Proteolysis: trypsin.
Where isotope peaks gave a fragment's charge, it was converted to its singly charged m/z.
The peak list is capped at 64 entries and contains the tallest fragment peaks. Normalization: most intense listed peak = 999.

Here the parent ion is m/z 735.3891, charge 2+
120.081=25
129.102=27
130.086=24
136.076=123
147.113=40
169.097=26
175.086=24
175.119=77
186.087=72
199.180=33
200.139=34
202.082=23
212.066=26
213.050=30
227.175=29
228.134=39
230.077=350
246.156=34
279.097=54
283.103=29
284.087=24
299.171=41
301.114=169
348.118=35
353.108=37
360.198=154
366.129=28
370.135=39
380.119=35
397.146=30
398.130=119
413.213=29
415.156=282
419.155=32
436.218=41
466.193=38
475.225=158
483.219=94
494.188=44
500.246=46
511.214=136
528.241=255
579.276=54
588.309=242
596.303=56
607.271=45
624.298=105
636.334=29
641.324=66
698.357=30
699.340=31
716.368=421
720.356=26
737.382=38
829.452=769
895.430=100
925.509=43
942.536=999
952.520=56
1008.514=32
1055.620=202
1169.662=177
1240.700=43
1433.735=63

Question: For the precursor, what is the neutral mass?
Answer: 1468.764 Da, calculated as (m/z − 1.00728) × 2.

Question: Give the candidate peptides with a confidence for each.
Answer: DNANILLQIDNAR - firm

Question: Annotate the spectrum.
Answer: y1 = 175.12, int. NA = 186.09, int. IL-CO = 199.18, int. NI-CO = 200.14, a2 = 202.08, b2-H2O = 212.07, b2-NH3 = 213.05, int. IL = 227.18, int. NI = 228.13, b2 = 230.08, y2 = 246.16, b3-H2O = 283.10, b3-NH3 = 284.09, int. ANI = 299.17, b3 = 301.11, y3 = 360.20, b4-H2O = 397.15, b4-NH3 = 398.13, int. NANI = 413.21, b4 = 415.16, y4 = 475.23, a5 = 500.25, b5-NH3 = 511.21, b5 = 528.24, y5 = 588.31, b6-NH3 = 624.30, b6 = 641.32, y6-H2O = 698.36, y6-NH3 = 699.34, y6 = 716.37, b7-NH3 = 737.38, y7 = 829.45, y8-NH3 = 925.51, y8 = 942.54, y9 = 1055.62, y10 = 1169.66, y11 = 1240.70